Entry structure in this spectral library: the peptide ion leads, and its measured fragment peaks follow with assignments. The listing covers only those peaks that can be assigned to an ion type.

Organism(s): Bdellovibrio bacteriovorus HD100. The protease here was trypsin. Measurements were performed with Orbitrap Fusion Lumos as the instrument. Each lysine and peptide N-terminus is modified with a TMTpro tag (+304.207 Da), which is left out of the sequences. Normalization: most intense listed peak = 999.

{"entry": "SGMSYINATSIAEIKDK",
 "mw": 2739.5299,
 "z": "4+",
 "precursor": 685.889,
 "ions": {"136.075": [415, "imm(Y)"], "228.133": [110, "int(IN)"], "305.212": [122, "cleaved tag"], "449.267": [122, "b(2)"], "451.320": [515, "y(1)"], "499.830": [276, "y(3)^2+"], "556.370": [216, "y(4)^2+"], "566.344": [183, "y(2)"], "580.307": [247, "b(3)"], "620.889": [271, "y(5)^2+"], "649.329": [339, "b(4)-H2O"], "656.409": [645, "y(6)^2+"], "667.338": [570, "b(4)"], "712.947": [356, "y(7)^2+"], "756.467": [254, "y(8)^2+"], "802.408": [112, "a(5)"], "806.992": [285, "y(9)^2+"], "812.390": [106, "b(5)-H2O"], "830.402": [999, "b(5)"], "899.533": [152, "y(11)^2+"], "943.482": [312, "b(6)"]}}
ID confidence: 0.99

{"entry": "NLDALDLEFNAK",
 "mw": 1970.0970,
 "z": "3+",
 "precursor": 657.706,
 "ions": {"120.081": [108, "imm(F)"], "201.123": [62, "int(LD-CO)"], "229.118": [92, "int(LD)"], "300.155": [63, "int(LDA)"], "419.257": [139, "b(1)"], "451.319": [337, "y(1)"], "522.356": [297, "y(2)"], "532.340": [123, "b(2)"], "619.373": [112, "a(3)"], "636.399": [264, "y(3)"], "647.367": [631, "b(3)"], "718.404": [999, "b(4)"], "766.440": [73, "y(4)-NH3"], "783.467": [164, "y(4)"], "831.489": [128, "b(5)"], "946.515": [720, "b(6)"], "1059.597": [62, "b(7)"], "1188.641": [81, "b(8)"]}}
ID confidence: 0.99

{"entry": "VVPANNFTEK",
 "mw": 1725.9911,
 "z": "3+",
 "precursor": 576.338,
 "ions": {"120.081": [155, "imm(F)"], "281.681": [42, "y(2)-H2O^2+"], "283.141": [72, "int(PAN)"], "305.214": [155, "cleaved tag"], "376.289": [68, "a(1)"], "397.185": [59, "int(PANN)"], "404.282": [500, "b(1)"], "451.319": [476, "y(1)"], "503.351": [999, "b(2)"], "562.354": [76, "y(2)-H2O"], "580.362": [362, "y(2)"], "643.446": [42, "a(4)"], "671.439": [218, "b(4)"], "681.409": [394, "y(3)"], "785.483": [189, "b(5)"], "828.479": [41, "y(4)"], "899.527": [87, "b(6)"]}}
ID confidence: 0.99

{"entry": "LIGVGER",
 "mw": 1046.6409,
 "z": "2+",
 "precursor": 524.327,
 "ions": {"175.119": [959, "y(1)"], "305.214": [264, "cleaved tag"], "344.155": [405, "y(3)-NH3"], "361.183": [134, "y(3)"], "390.303": [298, "a(1)"], "418.297": [771, "b(1)"], "460.250": [116, "y(4)"], "500.244": [159, "y(5)-NH3"], "515.320": [181, "p-H2O^2+"], "517.273": [301, "y(5)"], "531.382": [297, "b(2)"], "588.403": [999, "b(3)"], "613.329": [184, "y(6)-NH3"], "630.355": [428, "y(6)"], "659.475": [162, "a(4)"], "687.471": [409, "b(4)"], "744.494": [334, "b(5)"]}}
ID confidence: 0.99